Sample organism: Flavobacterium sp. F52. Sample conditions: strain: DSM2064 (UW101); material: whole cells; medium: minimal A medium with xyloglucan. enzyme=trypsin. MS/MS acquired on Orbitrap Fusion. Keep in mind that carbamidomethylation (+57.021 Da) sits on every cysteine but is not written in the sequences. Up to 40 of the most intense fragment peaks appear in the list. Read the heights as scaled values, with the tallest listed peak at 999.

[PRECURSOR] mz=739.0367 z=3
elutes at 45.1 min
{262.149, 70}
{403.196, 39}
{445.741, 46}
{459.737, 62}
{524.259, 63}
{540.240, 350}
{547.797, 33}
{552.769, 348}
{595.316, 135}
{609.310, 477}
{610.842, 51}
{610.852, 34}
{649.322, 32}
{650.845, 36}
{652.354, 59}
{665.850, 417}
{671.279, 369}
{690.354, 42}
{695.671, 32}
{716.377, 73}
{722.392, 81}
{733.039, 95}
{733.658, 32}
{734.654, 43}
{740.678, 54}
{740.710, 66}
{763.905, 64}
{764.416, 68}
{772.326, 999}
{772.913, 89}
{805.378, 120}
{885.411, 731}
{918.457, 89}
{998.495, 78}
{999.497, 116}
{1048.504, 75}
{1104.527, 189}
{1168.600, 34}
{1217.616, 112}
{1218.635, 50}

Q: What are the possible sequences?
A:
- IHNPDLDIEGLLLTMYDSR | 0.99

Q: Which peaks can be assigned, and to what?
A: 262.15 y2; 403.20 b7++; 459.74 b8++; 524.26 b9++; 540.24 y4; 552.77 b10++; 609.31 b11++; 649.32 y11++; 665.85 b12++; 671.28 y5; 690.35 b6; 722.39 b13++; 733.04 precursor-H2O+++; 763.91 b14-H2O++; 772.33 y6; 772.91 b14++; 805.38 b7; 885.41 y7; 918.46 b8; 998.50 y8; 1104.53 b10; 1168.60 y10; 1217.62 b11

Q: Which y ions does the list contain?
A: y2, y4, y5, y6, y7, y8, y10 and y11.

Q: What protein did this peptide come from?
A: Chromosome partitioning protein ParA (BWK62_04715, A0A246GC87, Flavobacterium columnare), residues 171 to 189; the same sequence is also encoded elsewhere (other genes: 3).

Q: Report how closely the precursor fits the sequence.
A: That is an error of -4.9 ppm, since the calculated m/z is 739.0403.

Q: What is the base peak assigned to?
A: The identity of the m/z 772.326 peak is y6: the last 6 residues (TMYDSR), charge 1+.